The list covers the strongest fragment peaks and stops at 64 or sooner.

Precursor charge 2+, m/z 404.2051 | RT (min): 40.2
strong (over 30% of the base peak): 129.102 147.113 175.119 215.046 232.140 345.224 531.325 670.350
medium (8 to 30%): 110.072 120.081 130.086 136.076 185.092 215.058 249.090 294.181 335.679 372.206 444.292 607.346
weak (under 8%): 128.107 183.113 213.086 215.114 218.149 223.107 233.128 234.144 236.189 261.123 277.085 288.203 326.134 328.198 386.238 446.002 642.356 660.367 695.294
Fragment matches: 175.119 = y1 | 213.086 = b2-64 | 215.114 = y2-17 | 232.140 = y2 | 249.090 = a2 | 277.085 = b2 | 328.198 = y3-17 | 345.224 = y3 | 372.206 = parent-64^2 | 444.292 = y4 | 531.325 = y5 | 642.356 = y6-18 | 660.367 = y6
Likeliest peptide: M(ox)ESVLGR
How sure: 99%
Also possible: n/a
Monoisotopic mass: 806.3956 Da
Share of listed intensity explained: 39%
Bond coverage: 6 of 6
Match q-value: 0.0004
Precursor neutral mass: 806.396 Da
Order not fixed by the main ion series: none

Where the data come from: The material is from Nautilia sp. PV-1. Enzyme used for proteolysis: trypsin. Data were collected on Q Exactive HF.